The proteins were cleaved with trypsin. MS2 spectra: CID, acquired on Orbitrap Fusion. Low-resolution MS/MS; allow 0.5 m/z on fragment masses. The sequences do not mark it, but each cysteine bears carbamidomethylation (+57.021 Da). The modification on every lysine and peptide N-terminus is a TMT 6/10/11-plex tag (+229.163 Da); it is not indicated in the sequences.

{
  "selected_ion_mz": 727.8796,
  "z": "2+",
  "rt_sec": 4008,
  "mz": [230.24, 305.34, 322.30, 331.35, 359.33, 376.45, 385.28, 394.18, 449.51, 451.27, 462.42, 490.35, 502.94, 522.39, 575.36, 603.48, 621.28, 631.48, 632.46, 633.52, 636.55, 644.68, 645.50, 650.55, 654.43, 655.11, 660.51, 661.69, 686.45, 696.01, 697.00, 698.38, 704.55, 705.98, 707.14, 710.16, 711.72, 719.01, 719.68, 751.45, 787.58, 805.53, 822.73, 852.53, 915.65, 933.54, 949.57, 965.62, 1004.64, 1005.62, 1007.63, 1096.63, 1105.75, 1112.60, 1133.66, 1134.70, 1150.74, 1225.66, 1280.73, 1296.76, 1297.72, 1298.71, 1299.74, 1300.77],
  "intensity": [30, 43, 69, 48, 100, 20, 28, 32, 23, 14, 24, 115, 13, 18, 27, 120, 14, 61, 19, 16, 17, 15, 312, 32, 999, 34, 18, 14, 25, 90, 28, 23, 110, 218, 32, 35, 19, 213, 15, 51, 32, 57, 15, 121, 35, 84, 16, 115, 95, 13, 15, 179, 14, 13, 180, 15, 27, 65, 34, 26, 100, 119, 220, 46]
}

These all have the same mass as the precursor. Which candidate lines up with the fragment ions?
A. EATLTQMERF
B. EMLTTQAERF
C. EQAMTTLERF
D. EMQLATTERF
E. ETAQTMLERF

Best fit: B
How many b and y ions does each candidate match? 10 for A, 18 for B, 8 for C, 9 for D and 8 for E.

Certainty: 0.99
Labelled peaks:
b9 2+: 645.50
parent-H2O 2+: 719.01
b8: 1133.66
y9: 1096.63
y7: 852.53
b3: 603.48
y8: 965.62
b2: 490.35
b4: 704.55
b1: 359.33
b7: 1004.64
b6: 933.54
y2: 322.30
b5: 805.53
y6: 751.45
a1: 331.35
y2-NH3: 305.34
b6-H2O: 915.65
b5-H2O: 787.58
y5: 650.55
a3: 575.36
b4-H2O: 686.45
a2: 462.42
y4: 522.39
b8 13C: 1134.70
b7 13C: 1005.62